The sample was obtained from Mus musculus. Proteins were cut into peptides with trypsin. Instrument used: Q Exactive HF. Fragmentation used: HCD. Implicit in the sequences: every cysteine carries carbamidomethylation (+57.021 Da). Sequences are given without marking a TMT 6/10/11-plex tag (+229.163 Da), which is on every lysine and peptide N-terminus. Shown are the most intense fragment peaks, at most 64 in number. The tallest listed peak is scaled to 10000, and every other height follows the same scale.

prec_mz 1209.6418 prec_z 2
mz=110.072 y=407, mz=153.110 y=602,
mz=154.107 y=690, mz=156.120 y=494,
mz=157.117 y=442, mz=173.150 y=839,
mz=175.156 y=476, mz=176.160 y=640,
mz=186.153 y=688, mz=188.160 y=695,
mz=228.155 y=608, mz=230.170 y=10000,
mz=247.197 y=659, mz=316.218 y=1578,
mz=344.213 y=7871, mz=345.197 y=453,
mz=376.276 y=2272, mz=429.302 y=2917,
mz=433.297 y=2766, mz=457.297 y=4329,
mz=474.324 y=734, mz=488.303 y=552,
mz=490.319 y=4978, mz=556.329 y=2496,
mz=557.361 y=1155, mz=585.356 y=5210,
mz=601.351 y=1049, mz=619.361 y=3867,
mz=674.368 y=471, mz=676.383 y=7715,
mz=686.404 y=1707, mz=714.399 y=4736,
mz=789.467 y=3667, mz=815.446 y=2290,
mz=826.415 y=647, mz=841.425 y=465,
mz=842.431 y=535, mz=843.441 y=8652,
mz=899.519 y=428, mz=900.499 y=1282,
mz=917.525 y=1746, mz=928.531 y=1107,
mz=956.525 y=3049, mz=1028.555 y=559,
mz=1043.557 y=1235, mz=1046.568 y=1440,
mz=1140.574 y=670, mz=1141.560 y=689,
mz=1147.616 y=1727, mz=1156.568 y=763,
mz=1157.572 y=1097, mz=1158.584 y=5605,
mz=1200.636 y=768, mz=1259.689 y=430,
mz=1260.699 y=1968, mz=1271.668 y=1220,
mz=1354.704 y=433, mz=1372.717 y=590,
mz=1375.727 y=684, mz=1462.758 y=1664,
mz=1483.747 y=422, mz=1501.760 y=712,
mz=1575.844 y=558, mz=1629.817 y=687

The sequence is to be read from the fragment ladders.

The precursor at m/z 1209.6418 with charge 2+ has a neutral mass of 2417.269 Da.

y ions, from the C-terminus, starting at water plus a proton (19.018):
y1 376.276: +357.258 = K(+229.16)
y2 433.297: +57.021 = G
y3 490.319: +57.022 = G
y4 619.361: +129.042 = E
y5 676.383: +57.022 = G
y6 789.467: +113.084 = L/I
y7 917.525: +128.058 = Q
y8 1046.568: +129.043 = E
y9 1147.616: +101.048 = T
y10 1260.699: +113.083 = L/I
y11 1375.727: +115.028 = D
y12 1462.758: +87.031 = S
y13 1575.844: +113.086 = L/I
Gap from the last y ion to MH+: 842.43 = a gap (residues unknown)

Start at 1.007 (a proton) and follow the b series from the N-terminus:
b1 344.213: +343.206 = N with the terminal +229.16
b2 457.297: +113.084 = L/I
b3 585.356: +128.059 = Q
b4 714.399: +129.043 = E
b5 843.441: +129.042 = E
b6 956.525: +113.084 = L/I
b7 1043.557: +87.032 = S
b8 1158.584: +115.027 = D
b9 1271.668: +113.084 = L/I
b10 1372.717: +101.049 = T
b11 1501.760: +129.043 = E
b12 1629.817: +128.057 = Q

The peptide that matches is NLQEEISDLTEQLGEGGK, with a calculated mass of 2417.269 Da. The steps do not tell L from I, so the letters chosen there are not shown by the ladders.

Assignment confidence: very high
Explained peaks:
mz,ion
230.17,tag ion
843.44,b5
344.21,b1
676.38,y5
1158.58,b8
585.36,b3
490.32,y3
714.40,b4
457.30,b2
619.36,y4
789.47,y6
956.53,b6
429.30,a2
433.30,y2
815.45,a5
376.28,y1
1260.70,y10
917.53,y7
1147.62,y9
686.40,a4
1462.76,y12
316.22,a1
1046.57,y8
900.50,y7-NH3
1043.56,b7
1271.67,b9
557.36,a3
928.53,a6
601.35,y4-H2O
1200.64,parent-H2O²⁺
1501.76,b11
1141.56,b8-NH3
1629.82,b12
1375.73,y11
1140.57,b8-H2O
826.42,b5-NH3
1372.72,b10
1028.56,y8-H2O
1575.84,y13
1354.70,b10-H2O
899.52,y7-H2O
1483.75,b11-H2O